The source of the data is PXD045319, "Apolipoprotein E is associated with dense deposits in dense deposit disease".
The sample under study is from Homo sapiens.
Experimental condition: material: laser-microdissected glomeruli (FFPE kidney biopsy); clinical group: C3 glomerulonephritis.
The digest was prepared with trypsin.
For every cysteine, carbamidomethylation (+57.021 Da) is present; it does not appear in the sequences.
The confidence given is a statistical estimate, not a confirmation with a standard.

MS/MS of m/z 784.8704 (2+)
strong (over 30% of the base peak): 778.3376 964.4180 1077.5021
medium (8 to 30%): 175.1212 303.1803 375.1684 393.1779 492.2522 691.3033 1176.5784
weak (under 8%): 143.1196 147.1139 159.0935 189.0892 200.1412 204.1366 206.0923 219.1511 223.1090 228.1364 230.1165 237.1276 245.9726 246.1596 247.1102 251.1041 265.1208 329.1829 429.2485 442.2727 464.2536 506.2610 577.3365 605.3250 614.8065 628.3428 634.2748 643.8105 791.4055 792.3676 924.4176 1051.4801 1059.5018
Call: YTQVLWSGSEDQR (confidence 99%)
Backbone bonds with an ion: 9 of 12
Protein match: Integrin alpha-3 (ITGA3, P26006)
Residues: 144-156
Observed mass: 1567.726 Da
Residues whose order the peaks leave open: Y1-T2, S9-D11
What each peak is: 159.0935 W immonium; 175.1212 y1; 200.1412 internal QV-CO; 228.1364 internal QV; 230.1165 internal TQ; 237.1276 a2; 247.1102 b2-H2O; 265.1208 b2; 303.1803 y2; 329.1829 internal TQV; 375.1684 b3-H2O; 393.1779 b3; 464.2536 a4; 492.2522 b4; 577.3365 a5; 605.3250 b5; 634.2748 y5; 643.8105 y11-H2O++; 691.3033 y6; 778.3376 y7; 791.4055 b6; 964.4180 y8; 1059.5018 y9-H2O; 1077.5021 y9; 1176.5784 y10